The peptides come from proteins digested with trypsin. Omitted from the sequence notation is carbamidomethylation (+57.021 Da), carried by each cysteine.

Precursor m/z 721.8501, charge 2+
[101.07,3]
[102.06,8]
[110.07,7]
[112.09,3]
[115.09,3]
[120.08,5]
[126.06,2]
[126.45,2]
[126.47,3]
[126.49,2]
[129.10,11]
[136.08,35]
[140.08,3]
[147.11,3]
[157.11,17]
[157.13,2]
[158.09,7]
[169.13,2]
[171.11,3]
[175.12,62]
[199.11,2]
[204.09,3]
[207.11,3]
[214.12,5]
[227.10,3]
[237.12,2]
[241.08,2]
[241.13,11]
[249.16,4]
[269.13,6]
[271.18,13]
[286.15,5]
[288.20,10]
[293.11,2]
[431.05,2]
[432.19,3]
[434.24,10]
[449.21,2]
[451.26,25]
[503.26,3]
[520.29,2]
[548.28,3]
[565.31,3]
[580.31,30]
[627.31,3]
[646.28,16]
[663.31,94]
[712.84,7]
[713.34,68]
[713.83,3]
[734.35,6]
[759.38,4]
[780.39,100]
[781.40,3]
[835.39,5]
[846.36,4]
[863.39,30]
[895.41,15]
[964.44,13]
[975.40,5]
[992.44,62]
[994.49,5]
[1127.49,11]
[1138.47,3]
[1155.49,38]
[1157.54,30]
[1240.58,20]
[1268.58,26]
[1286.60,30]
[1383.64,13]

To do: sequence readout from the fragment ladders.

From precursor m/z 721.8501 and charge 2+, the neutral mass comes to 1441.686 Da.

The y ladder begins at 19.018 (water plus a proton) and is read from the C-terminus:
y1 175.12: +156.10 = R
y2 288.20: +113.08 = L/I
y3 451.26: +163.06 = Y
y4 580.31: +129.05 = E
y6 780.39: +200.08 = a mass that would fit A + E
y7 895.41: +115.02 = D
y8 994.49: +99.08 = V
y9 1157.54: +163.05 = Y
y10 1286.60: +129.06 = E
From the final y ion to the full peptide (MH+): 156.09 = R

b series from the N-terminal end, starting value H+ (1.007):
b2 286.15: +285.14 = a mass that would fit E + R, or V + W
b3 449.21: +163.06 = Y
b4 548.28: +99.07 = V
b5 663.31: +115.03 = D
b6 734.35: +71.04 = A
b7 863.39: +129.04 = E
b8 992.44: +129.05 = E
b9 1155.49: +163.05 = Y
b10 1268.58: +113.09 = L/I
Subtract the last b ion from the whole peptide (MH+, less water): 156.10 = R

So the match is REYVDAEEYIR, and its mass works out to 1441.684 Da. The mass differences alone cannot distinguish L from I.

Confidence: 0.99
Assigned peaks:
imm. E	102.06
imm. R-NH3	112.09
imm. Y	136.08
y1-H2O	157.11
y1-NH3	158.09
y1	175.12
b2-NH3	269.13
y2-NH3	271.18
b2	286.15
y2	288.20
int. EY	293.11
b3-NH3	432.19
y3-NH3	434.24
b3	449.21
y3	451.26
b4	548.28
y4	580.31
b5-NH3	646.28
b5	663.31
precursor-H2O 2+	712.84
precursor-NH3 2+	713.34
b6	734.35
y6	780.39
a7	835.39
b7-NH3	846.36
b7	863.39
y7	895.41
a8	964.44
b8-NH3	975.40
b8	992.44
y8	994.49
b9-NH3	1138.47
b9	1155.49
y9	1157.54
a10	1240.58
b10	1268.58
y10	1286.60